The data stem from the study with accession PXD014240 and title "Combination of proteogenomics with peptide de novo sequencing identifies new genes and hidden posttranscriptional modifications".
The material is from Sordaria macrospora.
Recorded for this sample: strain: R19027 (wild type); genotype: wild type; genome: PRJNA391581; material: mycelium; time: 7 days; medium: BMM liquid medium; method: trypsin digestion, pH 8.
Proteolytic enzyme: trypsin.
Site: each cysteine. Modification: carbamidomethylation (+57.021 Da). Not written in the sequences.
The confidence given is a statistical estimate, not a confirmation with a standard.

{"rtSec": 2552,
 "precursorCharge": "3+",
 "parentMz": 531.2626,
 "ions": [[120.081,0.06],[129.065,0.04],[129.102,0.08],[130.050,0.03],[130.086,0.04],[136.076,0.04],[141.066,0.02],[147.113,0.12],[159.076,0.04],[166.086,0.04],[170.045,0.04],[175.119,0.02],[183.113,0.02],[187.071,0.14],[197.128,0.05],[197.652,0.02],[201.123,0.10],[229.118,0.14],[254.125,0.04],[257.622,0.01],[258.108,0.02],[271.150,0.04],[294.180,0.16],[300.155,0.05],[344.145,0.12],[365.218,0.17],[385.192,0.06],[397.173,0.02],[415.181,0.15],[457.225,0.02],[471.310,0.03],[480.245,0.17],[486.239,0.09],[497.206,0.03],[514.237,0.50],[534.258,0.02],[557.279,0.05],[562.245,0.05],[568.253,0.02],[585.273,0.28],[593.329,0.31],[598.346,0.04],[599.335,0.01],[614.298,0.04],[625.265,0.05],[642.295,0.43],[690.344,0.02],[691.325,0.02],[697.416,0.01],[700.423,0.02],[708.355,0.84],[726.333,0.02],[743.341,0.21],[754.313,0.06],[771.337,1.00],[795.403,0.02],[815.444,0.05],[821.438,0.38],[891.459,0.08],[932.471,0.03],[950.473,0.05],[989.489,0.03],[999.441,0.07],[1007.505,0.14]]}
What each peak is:
120.081 → imm(F)
129.065 → int. AG
129.102 → y1-H2O
130.086 → y1-NH3
147.113 → y1
159.076 → int. GE-CO
183.113 → y3^2+
187.071 → int. GE
201.123 → int. ID-CO
229.118 → int. ID
254.125 → b2-NH3
257.622 → b4^2+
258.108 → int. EAG
271.150 → b2
294.180 → y2
300.155 → int. GEI
344.145 → int. DLD
365.218 → y3
385.192 → b3
415.181 → int. GEID
480.245 → y4
486.239 → a4
497.206 → b4-NH3
514.237 → b4
557.279 → a5
568.253 → b5-NH3
585.273 → b5
593.329 → y5
614.298 → a6
625.265 → b6-NH3
642.295 → b6
690.344 → y6-H2O
691.325 → y6-NH3
708.355 → y6
743.341 → a7
754.313 → b7-NH3
771.337 → b7
821.438 → y7
932.471 → y8-H2O
950.473 → y8
989.489 → y9-H2O
999.441 → b9
1007.505 → y9
Candidates, best first: {"NRNEAGEIDLDAFK": "confident, 99%"}
Modifications: none | Molecular formula: C67H106N20O25 | Theoretical neutral mass: 1590.7638 Da | Mass error: +1.4 ppm | Share of listed intensity explained: 91% | Cleavages seen: 12 of 13 | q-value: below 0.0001 | Neutral mass: 1590.766 Da | Order taken from the database: N1-R2